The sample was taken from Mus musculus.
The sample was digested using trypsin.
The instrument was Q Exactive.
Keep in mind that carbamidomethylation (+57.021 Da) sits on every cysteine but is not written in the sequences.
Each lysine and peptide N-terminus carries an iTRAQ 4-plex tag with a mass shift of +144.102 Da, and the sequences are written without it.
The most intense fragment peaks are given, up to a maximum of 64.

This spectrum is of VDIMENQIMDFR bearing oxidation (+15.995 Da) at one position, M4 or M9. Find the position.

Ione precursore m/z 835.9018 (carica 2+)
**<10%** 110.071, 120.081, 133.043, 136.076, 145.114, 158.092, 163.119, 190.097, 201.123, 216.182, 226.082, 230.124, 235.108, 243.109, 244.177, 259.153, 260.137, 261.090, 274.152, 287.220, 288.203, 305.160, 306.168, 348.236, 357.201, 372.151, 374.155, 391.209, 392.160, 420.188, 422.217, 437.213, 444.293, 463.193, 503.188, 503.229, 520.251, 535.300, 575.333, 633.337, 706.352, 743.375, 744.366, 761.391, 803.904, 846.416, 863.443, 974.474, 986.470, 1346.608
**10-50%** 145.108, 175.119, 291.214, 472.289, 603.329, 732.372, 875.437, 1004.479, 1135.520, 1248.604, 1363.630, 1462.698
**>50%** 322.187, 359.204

b4 at 603.329, b5 at 732.372 and b6 at 846.416 can be explained by M9 but not by M4. So it is M9: VDIMENQIM(ox)DFR.

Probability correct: 99%
Ion assignments:
120.08,Imm-F
145.11,tag ion
158.09,y1-17
175.12,y1
216.18,a1
243.11,internal-NQ
244.18,b1
261.09,internal-ME
305.16,y2-17
322.19,y2
359.20,b2
372.15,internal-ENQ
420.19,y3-17
437.21,y3
444.29,a3
472.29,b3
503.19,internal-MENQ
503.23,internal-NQIM(ox)
520.25,y4-64
575.33,a4
603.33,b4
633.34,y5-64
732.37,b5
761.39,y6-64
803.90,precursor-64^2
846.42,b6
875.44,y7-64
974.47,b7
1004.48,y8-64
1135.52,y9-64
1248.60,y10-64
1363.63,y11-64